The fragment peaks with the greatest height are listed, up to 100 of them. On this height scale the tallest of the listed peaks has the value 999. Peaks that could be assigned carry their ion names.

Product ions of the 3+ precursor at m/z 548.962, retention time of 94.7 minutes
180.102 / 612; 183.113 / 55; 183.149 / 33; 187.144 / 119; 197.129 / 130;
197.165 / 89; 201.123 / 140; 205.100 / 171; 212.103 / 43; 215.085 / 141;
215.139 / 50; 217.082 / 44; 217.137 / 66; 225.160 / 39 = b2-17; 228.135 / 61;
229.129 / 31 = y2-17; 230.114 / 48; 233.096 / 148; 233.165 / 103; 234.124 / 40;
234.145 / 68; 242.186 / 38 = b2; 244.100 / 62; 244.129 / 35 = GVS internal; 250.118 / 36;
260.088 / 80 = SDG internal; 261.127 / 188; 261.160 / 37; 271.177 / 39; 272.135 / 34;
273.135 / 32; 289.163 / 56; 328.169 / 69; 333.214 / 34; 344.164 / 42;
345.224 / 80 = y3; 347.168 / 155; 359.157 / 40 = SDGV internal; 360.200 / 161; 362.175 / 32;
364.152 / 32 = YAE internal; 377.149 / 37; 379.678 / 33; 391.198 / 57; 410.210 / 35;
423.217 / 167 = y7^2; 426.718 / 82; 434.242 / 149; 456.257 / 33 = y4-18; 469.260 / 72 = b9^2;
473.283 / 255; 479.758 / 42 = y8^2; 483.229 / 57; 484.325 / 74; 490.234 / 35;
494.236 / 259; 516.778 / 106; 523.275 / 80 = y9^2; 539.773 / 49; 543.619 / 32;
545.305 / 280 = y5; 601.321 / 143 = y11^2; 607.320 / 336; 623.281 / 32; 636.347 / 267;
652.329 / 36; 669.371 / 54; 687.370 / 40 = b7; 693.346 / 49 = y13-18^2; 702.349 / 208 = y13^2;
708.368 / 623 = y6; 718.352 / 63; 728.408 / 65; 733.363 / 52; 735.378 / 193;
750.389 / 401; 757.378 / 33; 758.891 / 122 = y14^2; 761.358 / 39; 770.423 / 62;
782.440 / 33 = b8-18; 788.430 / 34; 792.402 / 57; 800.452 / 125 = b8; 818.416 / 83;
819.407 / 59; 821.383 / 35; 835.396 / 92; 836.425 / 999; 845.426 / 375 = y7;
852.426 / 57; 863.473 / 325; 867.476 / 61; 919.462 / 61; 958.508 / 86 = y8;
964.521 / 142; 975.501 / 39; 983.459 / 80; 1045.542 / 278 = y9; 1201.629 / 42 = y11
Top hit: KLSDGVSLHYAEVAR
Chance of being right: 0.99
Elemental formula: C72H117N21O23 | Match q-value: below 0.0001 | Protein match: Nuclease SbcCD subunit D (sbcD, Q8KDA6) | Protein's organism: Chlorobaculum tepidum | Order taken from the database: S3-D4, G5-V6, A11-E12, V13-R15
Likely interfering peptide: LM(+15.99)TQLFGDR [z=2] - b2 261.127, y3 347.168, b3 362.175, b4 490.234, y4 494.236, y5 607.320, y6 735.378, b6 750.389, y7 836.425, y8 983.459

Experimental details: The specimen is from Chlorobaculum tepidum TLS. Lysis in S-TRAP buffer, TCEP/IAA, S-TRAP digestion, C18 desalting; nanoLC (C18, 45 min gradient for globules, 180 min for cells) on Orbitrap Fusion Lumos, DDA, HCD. The sample: material: whole cell lysate; time: 20 hours post incubation. The digest was prepared with trypsin. Note that fragmentation was by HCD.